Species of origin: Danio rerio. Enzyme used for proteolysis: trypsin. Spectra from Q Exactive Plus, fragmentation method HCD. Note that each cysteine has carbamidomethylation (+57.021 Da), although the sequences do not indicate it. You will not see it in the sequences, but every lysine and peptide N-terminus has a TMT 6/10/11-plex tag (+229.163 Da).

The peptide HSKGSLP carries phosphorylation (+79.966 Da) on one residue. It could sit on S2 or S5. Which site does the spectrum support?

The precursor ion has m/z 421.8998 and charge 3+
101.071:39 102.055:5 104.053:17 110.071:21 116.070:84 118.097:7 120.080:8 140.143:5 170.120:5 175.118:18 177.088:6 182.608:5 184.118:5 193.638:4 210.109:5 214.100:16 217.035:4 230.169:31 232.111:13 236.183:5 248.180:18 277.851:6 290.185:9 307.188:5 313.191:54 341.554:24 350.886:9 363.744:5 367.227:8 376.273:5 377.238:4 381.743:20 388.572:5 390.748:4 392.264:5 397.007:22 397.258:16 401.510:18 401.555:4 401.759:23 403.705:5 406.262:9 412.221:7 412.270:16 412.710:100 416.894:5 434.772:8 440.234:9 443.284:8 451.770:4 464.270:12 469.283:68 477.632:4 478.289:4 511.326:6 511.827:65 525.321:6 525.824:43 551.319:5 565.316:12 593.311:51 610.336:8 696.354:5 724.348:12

A fit to b3^2 at 406.262 and b4^2 at 434.772 is obtained with S5 and not with S2. The site is S5, that is, HSKGS[Phospho]LP.

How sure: fairly confident
Other possibilities: HS[Phospho]KGSLP (doubtful)
Fragment matches for the first candidate:
110.07: Imm-H
116.07: y1
184.12: b1^2
230.17: whole tag
367.23: b1
397.26: b3-H2O^2
406.26: b3^2
434.77: b4^2
469.28: b5-H3PO4^2
525.82: b6-H3PO4^2